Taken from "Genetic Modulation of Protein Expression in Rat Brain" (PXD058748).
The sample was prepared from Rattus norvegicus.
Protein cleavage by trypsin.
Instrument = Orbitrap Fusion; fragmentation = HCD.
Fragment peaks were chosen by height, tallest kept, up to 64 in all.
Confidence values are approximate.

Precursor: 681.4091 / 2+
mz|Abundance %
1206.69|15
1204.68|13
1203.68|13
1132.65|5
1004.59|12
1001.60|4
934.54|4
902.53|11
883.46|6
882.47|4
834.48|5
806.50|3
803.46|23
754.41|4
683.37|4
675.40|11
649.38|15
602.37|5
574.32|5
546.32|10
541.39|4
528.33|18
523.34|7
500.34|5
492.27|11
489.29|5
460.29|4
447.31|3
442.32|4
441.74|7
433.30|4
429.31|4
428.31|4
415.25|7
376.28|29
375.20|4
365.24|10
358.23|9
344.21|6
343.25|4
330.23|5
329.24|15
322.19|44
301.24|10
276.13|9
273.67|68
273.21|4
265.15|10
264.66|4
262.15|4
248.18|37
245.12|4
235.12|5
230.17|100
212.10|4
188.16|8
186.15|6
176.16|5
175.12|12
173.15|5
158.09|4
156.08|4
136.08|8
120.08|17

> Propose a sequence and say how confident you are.
[TMT6plex]-QGIFQVVVSR 99%

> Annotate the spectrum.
{"imm(F)": 120.08, "y1-NH3": 158.09, "y1": 175.12, "tag ion": 230.17, "y2-NH3": 245.12, "y2": 262.15, "a1": 330.23, "y6^2": 344.21, "b1": 358.23, "int(FQV)": 375.20, "b2": 415.25, "y4": 460.29, "a3": 500.34, "b3": 528.33, "b4": 675.40, "b5": 803.46, "y7": 834.48, "b6": 902.53, "b7": 1001.60, "y9": 1004.59}